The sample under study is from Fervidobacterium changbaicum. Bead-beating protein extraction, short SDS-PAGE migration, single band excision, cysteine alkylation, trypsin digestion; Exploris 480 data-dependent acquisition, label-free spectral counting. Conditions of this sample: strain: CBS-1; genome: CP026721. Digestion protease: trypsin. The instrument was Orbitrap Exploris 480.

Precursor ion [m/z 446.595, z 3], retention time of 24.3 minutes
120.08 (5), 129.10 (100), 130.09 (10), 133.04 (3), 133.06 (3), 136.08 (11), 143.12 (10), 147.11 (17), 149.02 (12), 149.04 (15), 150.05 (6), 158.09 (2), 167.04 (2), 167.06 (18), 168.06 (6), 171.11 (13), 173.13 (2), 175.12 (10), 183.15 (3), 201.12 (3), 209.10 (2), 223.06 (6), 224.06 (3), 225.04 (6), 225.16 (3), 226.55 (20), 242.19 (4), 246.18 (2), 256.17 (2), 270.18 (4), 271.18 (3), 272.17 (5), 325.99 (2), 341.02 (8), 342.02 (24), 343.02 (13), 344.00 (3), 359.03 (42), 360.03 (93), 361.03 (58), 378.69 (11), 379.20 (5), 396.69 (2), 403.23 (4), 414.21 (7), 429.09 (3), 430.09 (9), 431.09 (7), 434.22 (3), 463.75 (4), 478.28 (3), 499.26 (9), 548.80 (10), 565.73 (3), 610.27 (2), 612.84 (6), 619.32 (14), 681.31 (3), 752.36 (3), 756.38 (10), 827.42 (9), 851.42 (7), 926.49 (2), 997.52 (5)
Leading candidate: IKVAVAHGMANVK
Chance of being right: 99%
Mods: none | Elemental formula: C59H104N18O15S | Monoisotopic mass: 1336.7649 Da | Backbone bonds with an ion: 9 of 12 | Protein match: 4Fe-4S dicluster domain-containing protein (CBS1_09600, A0ABX5QU33) | Position in protein: 467-479 | Precursor neutral mass: 1336.763 Da | Order not shown by the fragments: G8-N11
Explained peaks: 129.10 = y1-H2O+ | 147.11 = y1+ | 619.32 = y6+ | 378.69 = y7++ | 130.09 = y1-NH3+ | 756.38 = y7+ | 548.80 = y11++ | 827.42 = y8+ | 499.26 = y10++ | 414.21 = y8++ | 612.84 = y12++ | 997.52 = y10+ | 242.19 = b2+ | 463.75 = y9++ | 225.16 = b2-NH3+ | 246.18 = y2+ | 926.49 = y9+